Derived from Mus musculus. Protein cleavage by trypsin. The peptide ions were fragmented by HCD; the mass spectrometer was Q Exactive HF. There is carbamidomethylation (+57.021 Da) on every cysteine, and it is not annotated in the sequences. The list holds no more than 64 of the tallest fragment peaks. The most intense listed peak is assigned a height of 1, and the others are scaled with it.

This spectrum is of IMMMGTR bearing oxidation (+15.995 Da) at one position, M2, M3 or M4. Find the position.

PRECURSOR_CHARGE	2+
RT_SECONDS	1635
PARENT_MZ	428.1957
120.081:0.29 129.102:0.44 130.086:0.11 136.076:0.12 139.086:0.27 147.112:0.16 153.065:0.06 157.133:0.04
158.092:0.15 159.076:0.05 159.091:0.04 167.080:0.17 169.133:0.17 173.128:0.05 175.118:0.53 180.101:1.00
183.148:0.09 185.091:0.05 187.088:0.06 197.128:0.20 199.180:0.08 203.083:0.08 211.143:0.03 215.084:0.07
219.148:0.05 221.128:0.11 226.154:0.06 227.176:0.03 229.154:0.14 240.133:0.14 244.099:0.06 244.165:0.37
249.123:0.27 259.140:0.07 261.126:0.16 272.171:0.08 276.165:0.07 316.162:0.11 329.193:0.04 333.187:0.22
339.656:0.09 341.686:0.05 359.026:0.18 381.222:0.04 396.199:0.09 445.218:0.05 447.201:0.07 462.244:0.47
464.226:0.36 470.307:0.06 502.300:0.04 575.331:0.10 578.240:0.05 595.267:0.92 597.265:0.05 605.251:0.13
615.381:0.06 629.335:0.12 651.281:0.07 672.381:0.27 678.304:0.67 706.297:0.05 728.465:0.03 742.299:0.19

The assignment to M2 agrees with b2 at 261.126 and y5 at 595.267, while the assignment to M3 does not. M2, not M4, is consistent with b2 at 261.126, y4 at 464.226 and y5 at 595.267. M2 is the site: IM[Oxidation]MMGTR.

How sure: 0.99
Interpreted peaks: [(175.12, "y1"), (276.17, "y2"), (333.19, "y3"), (464.23, "y4"), (595.27, "y5"), (742.30, "y6"), (261.13, "b2"), (158.09, "y1-NH3"), (259.14, "y2-NH3"), (316.16, "y3-NH3"), (447.20, "y4-NH3"), (578.24, "y5-NH3"), (678.30, "y6-CH4SO"), (197.13, "b2-CH4SO"), (396.20, "parent-CH4SO^2+")]